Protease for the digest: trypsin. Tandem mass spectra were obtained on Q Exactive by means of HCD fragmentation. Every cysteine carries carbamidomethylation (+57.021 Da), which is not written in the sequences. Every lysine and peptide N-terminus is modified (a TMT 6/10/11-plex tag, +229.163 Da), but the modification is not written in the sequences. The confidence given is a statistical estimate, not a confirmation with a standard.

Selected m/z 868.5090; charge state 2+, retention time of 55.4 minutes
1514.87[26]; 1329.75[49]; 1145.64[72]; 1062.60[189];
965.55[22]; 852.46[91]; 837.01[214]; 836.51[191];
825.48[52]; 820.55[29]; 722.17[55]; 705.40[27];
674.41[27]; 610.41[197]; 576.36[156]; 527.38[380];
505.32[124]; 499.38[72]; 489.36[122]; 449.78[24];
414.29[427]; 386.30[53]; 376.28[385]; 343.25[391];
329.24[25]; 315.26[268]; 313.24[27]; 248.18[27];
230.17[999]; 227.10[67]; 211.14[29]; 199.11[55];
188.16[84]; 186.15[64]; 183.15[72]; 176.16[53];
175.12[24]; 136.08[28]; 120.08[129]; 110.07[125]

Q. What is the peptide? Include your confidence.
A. IALM[+15.9949]PLFQ[+0.9840]AEK
Confidence: very high, 99%

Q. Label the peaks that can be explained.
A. 120.08: imm. F; 183.15: int. PL-CO; 211.14: int. PL; 230.17: whole tag; 315.26: a1; 343.25: b1; 376.28: y1; 386.30: a2; 414.29: b2; 499.38: a3; 505.32: y2; 527.38: b3; 576.36: y3; 610.41: b4-CH4SO; 674.41: b4; 705.40: y4; 820.55: b6-CH4SO; 836.51: prec-CH4SO^2; 837.01: prec-CH4SO^2+i; 852.46: y5; 965.55: y6; 1062.60: y7; 1145.64: y8-CH4SO

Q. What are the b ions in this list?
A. b1, b2, b3 and b4.

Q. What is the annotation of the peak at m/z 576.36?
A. m/z 576.36: y3, the last 3 residues (AEK), charge 1+.